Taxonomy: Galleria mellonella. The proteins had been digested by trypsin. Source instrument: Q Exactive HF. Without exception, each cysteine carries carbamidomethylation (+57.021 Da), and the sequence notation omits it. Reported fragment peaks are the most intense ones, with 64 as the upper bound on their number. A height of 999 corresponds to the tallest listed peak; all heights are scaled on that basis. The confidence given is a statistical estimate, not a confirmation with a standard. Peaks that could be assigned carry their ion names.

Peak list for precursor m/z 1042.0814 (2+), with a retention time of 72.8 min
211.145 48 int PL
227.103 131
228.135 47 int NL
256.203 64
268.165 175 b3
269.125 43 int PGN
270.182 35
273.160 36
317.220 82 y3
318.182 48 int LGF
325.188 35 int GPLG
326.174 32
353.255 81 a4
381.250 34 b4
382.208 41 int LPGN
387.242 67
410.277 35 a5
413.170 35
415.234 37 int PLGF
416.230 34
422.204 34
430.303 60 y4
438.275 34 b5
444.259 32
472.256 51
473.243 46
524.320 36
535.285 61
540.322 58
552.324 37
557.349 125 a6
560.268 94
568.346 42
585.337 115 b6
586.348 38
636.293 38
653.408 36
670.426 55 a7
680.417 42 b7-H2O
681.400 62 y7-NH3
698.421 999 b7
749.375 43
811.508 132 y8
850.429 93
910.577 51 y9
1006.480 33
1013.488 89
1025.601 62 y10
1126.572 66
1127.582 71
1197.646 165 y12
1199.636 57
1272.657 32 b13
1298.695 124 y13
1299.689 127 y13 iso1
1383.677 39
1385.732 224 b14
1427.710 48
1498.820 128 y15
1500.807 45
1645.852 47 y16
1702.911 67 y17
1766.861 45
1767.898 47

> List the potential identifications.
1. LGPLGFLSTGDDVLPGNLGLK (0.99)

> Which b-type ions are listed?
b3, b4, b5, b6, b7, b13 and b14.

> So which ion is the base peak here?
That peak, m/z 698.421, is b7: the first 7 residues (LGPLGFL), charge 1+.

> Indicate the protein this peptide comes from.
Carboxylic ester hydrolase (LOC113514626, A0ABM3MP66), residues 154 to 174.

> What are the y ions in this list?
y3, y4, y8, y9, y10, y12, y13, y15, y16 and y17.